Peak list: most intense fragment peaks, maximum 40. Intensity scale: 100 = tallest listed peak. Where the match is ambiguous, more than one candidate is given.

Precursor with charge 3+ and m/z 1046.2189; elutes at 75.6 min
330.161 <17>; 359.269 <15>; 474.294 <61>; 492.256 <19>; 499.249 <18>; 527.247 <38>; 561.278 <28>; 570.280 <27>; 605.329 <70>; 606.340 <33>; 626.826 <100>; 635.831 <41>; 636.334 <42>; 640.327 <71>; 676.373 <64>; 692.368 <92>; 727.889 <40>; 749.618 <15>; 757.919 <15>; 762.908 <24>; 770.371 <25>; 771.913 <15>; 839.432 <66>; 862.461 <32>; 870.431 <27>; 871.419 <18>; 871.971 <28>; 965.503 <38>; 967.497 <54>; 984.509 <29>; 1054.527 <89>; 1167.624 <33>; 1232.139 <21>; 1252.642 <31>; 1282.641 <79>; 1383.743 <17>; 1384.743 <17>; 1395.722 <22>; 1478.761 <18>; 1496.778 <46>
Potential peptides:
* SPENVIETISSLLASVTLDLSQYAMDIVK (99%)
Mods: none
Elemental formula: C138H230N32O48S
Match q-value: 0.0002
Protein match: Stalled ribosome sensor GCN1 (GCN1, Q92616)
Protein's organism: Homo sapiens
Order not shown by the fragments: S1-V5, E7-T8, I9-L13, A14-V16, I27-K29
Interpreted peaks:
359.269 → y3
474.294 → y4
605.329 → y5
676.373 → y6
839.432 → y7
967.497 → y8
1054.527 → y9
1167.624 → y10
1282.641 → y11
1395.722 → y12
1496.778 → y13
527.247 → b5
640.327 → b6
870.431 → b8
1383.743 → b13
1478.761 → y13-H2O
965.503 → b9-H2O
1252.642 → b12-H2O
1384.743 → b13 13C

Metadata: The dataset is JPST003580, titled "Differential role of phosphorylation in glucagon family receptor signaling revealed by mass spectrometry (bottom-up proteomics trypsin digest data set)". Origin (species): Homo sapiens. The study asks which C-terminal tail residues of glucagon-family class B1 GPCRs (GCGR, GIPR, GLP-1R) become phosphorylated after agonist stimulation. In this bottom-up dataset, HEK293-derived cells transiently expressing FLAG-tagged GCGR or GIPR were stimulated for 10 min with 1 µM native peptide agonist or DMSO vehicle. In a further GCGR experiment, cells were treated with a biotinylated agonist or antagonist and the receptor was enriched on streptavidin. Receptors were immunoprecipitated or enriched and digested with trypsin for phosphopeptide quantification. Experimental condition: strain: FreeStyle 293-F; material: cells; treatment: biotinylated GCGR agonist; dose: 1 µM; time: 10 min. Proteolysis was carried out with trypsin.